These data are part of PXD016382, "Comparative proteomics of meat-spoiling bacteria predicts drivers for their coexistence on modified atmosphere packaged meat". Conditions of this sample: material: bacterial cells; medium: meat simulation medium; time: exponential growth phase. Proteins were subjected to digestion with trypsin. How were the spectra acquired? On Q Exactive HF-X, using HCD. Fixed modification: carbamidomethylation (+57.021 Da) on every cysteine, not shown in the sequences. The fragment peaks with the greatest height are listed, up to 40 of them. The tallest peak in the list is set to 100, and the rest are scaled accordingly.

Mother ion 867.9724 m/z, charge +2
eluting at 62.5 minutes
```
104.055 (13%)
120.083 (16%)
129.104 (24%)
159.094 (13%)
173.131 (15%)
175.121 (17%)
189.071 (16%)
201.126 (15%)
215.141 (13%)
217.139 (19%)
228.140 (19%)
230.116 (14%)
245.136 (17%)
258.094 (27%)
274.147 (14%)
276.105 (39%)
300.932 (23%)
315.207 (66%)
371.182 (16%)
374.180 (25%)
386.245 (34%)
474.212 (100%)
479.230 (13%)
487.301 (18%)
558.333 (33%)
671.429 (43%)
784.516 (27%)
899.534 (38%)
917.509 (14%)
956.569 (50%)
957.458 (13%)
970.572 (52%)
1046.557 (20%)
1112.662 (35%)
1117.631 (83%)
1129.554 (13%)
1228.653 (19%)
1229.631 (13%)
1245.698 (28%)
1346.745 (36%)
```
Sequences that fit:
- GMSLTQFADIIATAPAK [0.99]
PTMs: none; Intensity explained: 53%; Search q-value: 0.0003; Protein: Allantoinase (allB, A0AAW9JXF0); Residues: 359-375; Protein's organism: Carnobacterium maltaromaticum; Precursor neutral mass: 1733.930 Da
Ion assignments:
- M immonium, 104.055
- F immonium, 120.083
- y1-H2O, 129.104
- b2, 189.071
- y2-NH3, 201.126
- int. LT, 215.141
- int. TQ, 230.116
- b3-H2O, 258.094
- b3, 276.105
- y3, 315.207
- b4-H2O, 371.182
- y4, 386.245
- y5, 487.301
- y6, 558.333
- y9, 899.534
- y10, 970.572
- y11, 1117.631
- y12, 1245.698
- y13, 1346.745